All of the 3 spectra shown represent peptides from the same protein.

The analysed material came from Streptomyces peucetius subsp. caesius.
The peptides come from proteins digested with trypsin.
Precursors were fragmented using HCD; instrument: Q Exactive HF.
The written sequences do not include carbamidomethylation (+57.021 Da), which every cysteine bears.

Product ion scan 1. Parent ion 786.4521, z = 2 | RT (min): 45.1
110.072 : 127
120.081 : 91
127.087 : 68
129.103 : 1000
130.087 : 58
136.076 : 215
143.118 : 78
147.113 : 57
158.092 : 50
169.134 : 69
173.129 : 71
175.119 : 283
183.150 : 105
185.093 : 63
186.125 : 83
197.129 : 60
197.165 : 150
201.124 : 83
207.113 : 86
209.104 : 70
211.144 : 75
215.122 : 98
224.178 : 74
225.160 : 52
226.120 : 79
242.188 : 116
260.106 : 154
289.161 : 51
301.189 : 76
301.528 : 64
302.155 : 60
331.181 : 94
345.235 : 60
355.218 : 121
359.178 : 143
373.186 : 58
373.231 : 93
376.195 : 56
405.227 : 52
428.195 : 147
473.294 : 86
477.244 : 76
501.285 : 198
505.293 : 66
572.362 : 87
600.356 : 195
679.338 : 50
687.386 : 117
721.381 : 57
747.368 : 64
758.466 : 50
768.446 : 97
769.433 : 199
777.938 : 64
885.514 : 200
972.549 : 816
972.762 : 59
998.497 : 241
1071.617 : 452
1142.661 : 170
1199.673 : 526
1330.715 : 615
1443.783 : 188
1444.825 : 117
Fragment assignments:
ion	m/z
y1 +R	175.119
y2 +N	289.161
y3 +S	376.195
y4 +T	477.244
y8	885.514
y9 +S	972.549
y10 +V	1071.617
y11 +A	1142.661
y12 +G	1199.673
y13 +M	1330.715
y14 +L	1443.783
b2 +KL	242.188
b3 +M	373.231
b5 +GA	501.285
b6 +V	600.356
b7 +S	687.386
y1-NH3	158.092
b2-H2O	224.178
b2-NH3	225.160
b3-H2O	355.218
b8-H2O	768.446
b8-NH3	769.433
a3	345.235
a5	473.294
a6	572.362
parent-NH3^2	777.938
internal VP-CO	169.134
internal VT-CO	173.129
internal PL-CO	183.150
internal VP	197.129
internal VT	201.124
internal PL	211.144
internal MGA	260.106
internal LMG	302.155
internal MGAV	359.178
First choice: KLMGAVSVPLVTSNR
P(correct): 99%

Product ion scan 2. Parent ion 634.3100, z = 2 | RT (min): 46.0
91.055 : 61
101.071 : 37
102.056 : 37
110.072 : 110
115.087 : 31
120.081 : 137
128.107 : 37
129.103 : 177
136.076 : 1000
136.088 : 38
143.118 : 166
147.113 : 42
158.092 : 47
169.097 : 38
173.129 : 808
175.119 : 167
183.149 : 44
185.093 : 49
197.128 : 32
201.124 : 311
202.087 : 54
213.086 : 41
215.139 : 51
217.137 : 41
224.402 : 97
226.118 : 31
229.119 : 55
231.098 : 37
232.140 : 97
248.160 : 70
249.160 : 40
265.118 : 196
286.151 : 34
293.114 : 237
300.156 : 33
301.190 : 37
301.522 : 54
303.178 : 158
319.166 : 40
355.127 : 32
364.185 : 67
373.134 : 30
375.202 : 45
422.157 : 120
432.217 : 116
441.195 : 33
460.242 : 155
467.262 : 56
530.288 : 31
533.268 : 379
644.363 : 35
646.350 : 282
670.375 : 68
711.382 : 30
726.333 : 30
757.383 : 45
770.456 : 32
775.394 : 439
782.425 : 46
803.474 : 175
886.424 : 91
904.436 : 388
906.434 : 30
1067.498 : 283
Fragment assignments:
ion	m/z
y1 +R	175.119
y2 +G	232.140
y3 +A	303.178
y4 +E	432.217
y5 +T	533.268
y6 +L	646.350
y7 +E	775.394
y8 +E	904.436
y9 +Y	1067.498
b2 +SL	201.124
b3 +Y	364.185
y1-NH3	158.092
y3-NH3	286.151
y7-H2O	757.383
y8-H2O	886.424
a2	173.129
internal LT-H2O	197.128
internal TE-H2O	213.086
internal LT	215.139
internal TE	231.098
internal YE-CO	265.118
internal YE	293.114
internal YEE	422.157
Imm-E	102.056
Imm-Y	136.076
First choice: SLYEELTEAGR
P(correct): 90%

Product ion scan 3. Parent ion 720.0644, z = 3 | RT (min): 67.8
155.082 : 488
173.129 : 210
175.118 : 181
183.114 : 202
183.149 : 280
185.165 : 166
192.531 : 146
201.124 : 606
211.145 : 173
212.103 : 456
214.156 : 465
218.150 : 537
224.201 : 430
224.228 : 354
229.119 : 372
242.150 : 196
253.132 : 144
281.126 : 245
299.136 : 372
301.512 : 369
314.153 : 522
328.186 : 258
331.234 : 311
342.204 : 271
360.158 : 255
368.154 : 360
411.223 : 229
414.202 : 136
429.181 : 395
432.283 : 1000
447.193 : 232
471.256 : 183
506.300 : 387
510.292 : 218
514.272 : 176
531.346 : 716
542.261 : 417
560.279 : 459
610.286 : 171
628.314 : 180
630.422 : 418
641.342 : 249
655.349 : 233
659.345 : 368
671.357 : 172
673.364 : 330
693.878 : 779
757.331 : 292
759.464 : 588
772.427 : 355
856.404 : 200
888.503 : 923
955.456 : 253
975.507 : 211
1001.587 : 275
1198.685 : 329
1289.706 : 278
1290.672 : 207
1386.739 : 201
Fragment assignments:
ion	m/z
y2 +AK	218.150
y3 +L	331.234
y4 +T	432.283
y5 +V	531.346
y6 +V	630.422
y7 +E	759.464
y8 +E	888.503
y9 +L	1001.587
y13	1289.706
y14 +P	1386.739
y14^2	693.878
b2 +LS	201.124
b5 +MLD	560.279
b6 +L	673.364
b7 +V	772.427
b2-H2O	183.114
b3-H2O	314.153
b5-H2O	542.261
b6-H2O	655.349
a2	173.129
internal PG	155.082
internal PGG	212.103
internal LD	229.119
internal PGGS	299.136
internal DLV	328.186
internal LDL	342.204
internal MLD	360.158
internal SMLD	447.193
First choice: LSMLDLVPGGSSLEEVVTLAK
P(correct): 99%

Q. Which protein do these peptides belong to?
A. NADPH-dependent 2,4-dienoyl-CoA reductase (OGH68_19155, A0ABY6I8Q9).

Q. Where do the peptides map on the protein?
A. LSMLDLVPGGSSLEEVVTLAK (228-248), KLMGAVSVPLVTSNR (287-301), SLYEELTEAGR (644-654).

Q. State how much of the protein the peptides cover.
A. 7% of the sequence (47 out of 684 residues).